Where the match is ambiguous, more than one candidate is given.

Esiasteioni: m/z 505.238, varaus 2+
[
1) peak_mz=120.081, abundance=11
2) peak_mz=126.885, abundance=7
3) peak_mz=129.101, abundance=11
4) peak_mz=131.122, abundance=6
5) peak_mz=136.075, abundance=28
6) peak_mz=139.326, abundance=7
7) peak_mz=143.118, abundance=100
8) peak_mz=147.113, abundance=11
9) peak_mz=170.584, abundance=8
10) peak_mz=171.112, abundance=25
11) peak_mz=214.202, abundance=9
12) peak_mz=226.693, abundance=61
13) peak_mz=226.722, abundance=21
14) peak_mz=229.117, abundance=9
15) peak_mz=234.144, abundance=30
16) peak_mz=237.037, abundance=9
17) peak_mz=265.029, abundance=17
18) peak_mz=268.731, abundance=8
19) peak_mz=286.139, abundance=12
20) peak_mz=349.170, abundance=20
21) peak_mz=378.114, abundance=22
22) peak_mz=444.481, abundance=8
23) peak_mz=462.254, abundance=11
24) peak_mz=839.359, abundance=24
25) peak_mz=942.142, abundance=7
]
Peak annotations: y1 = 147.113; y2 = 234.144; y3 = 349.170; y4 = 462.254; y7 = 839.359; b2 = 171.112; b3 = 286.139; y1-H2O = 129.101; a2 = 143.118; LD internal = 229.117; DC(+45.99)-CO internal = 237.037; DC(+45.99) internal = 265.029; DC(+45.99)L internal = 378.114
Ranked matches:
#1 AVDC(+45.99)LLDSK (99%)
Intensity explained: 62%; Bond coverage: 6 of 8; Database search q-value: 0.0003; From protein: Translocation protein SEC62 (SEC62, Q99442); Protein positions: 52-60; Organism: Homo sapiens

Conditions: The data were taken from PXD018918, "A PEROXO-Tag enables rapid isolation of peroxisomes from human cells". Sample from Homo sapiens. Sample details: strain: HEK293T; material: whole-cell lysate; extract: none (whole-cell digest); pool: Control-PEROXO and HA-PEROXO cells combined, high pH fractionated. Proteolysis was carried out with trypsin. The instrument used was Q Exactive HF-X.